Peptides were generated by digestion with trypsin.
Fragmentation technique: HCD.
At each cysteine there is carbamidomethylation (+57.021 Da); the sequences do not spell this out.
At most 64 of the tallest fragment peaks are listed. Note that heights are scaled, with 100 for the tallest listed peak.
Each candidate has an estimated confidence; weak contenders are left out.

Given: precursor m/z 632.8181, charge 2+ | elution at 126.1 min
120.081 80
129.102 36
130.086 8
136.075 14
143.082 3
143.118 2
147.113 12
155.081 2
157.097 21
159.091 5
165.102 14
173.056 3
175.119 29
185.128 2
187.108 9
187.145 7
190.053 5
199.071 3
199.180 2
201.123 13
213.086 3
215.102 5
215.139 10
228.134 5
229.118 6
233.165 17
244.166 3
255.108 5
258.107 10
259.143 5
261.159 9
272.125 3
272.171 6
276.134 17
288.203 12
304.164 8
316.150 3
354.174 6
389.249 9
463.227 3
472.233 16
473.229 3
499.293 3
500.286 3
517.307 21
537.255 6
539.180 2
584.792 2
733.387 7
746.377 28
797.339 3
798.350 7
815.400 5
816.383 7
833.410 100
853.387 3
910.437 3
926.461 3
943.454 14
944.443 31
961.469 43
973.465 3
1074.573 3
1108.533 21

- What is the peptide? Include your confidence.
  [Carbamyl]-LFQSNDQTLR
Confidence in the match: 0.99

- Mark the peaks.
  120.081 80 immonium F
129.102 36 a1
130.086 8 unknown
136.075 14 unknown
143.082 3 unknown
143.118 2 unknown
147.113 12 unknown
155.081 2 unknown
157.097 21 b1
159.091 5 unknown
165.102 14 unknown
173.056 3 unknown
175.119 29 y1
185.128 2 unknown
187.108 9 unknown
187.145 7 TL-CO internal
190.053 5 unknown
199.071 3 unknown
199.180 2 unknown
201.123 13 unknown
213.086 3 unknown
215.102 5 unknown
215.139 10 TL internal
228.134 5 unknown
229.118 6 unknown
233.165 17 unknown
244.166 3 unknown
255.108 5 unknown
258.107 10 unknown
259.143 5 unknown
261.159 9 unknown
272.125 3 unknown
272.171 6 unknown
276.134 17 FQ internal
288.203 12 y2
304.164 8 b2
316.150 3 unknown
354.174 6 unknown
389.249 9 y3
463.227 3 unknown
472.233 16 y8-H2O++
473.229 3 unknown
499.293 3 y4-H2O
500.286 3 y4-NH3
517.307 21 y4
537.255 6 unknown
539.180 2 unknown
584.792 2 unknown
733.387 7 unknown
746.377 28 y6
797.339 3 unknown
798.350 7 unknown
815.400 5 y7-H2O
816.383 7 y7-NH3
833.410 100 y7
853.387 3 unknown
910.437 3 unknown
926.461 3 unknown
943.454 14 y8-H2O
944.443 31 y8-NH3
961.469 43 y8
973.465 3 unknown
1074.573 3 unknown
1108.533 21 y9